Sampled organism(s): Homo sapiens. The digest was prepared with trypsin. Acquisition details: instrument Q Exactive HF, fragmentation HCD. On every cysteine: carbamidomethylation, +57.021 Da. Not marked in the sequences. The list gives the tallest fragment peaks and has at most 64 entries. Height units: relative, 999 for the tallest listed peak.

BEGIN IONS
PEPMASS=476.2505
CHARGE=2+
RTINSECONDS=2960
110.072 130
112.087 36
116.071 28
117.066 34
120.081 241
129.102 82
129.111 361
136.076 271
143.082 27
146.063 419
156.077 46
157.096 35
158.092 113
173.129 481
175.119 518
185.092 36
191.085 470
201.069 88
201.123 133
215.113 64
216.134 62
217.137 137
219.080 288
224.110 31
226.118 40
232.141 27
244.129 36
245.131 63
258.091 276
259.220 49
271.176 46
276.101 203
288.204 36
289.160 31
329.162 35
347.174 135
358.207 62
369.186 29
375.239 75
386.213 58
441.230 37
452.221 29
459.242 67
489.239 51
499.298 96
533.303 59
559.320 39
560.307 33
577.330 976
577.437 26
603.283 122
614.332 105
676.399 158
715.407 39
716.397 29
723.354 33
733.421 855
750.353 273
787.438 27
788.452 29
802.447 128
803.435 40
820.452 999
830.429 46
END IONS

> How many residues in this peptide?
Length: 9 residues.

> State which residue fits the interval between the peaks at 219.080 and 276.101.
Delta = 57.021; match: glycine (G) (residue mass 57.021).

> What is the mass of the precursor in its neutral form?
That works out to 950.486 Da: (m/z − 1.00728) × 2.

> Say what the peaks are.
* 175.12 = y1+ +R
* 288.20 = y2+ +L
* 375.24 = y3+ +S
* 577.33 = y5+ +TT
* 676.40 = y6+ +V
* 733.42 = y7+ +G
* 820.45 = y8+ +S
* 219.08 = b2+ +MS
* 276.10 = b3+ +G
* 158.09 = y1-NH3+
* 271.18 = y2-NH3+
* 358.21 = y3-NH3+
* 559.32 = y5-H2O+
* 560.31 = y5-NH3+
* 715.41 = y7-H2O+
* 716.40 = y7-NH3+
* 802.45 = y8-H2O+
* 201.07 = b2-H2O+
* 258.09 = b3-H2O+
* 191.09 = a2+
* 129.10 = internal-GV-CO
* 157.10 = internal-GV
* 173.13 = internal-VT-CO
* 201.12 = internal-VT
* 226.12 = internal-SGV-H2O
* 244.13 = internal-SGV
* 112.09 = Imm-R-NH3

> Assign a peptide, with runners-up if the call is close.
* MSGVTTSLR, 99%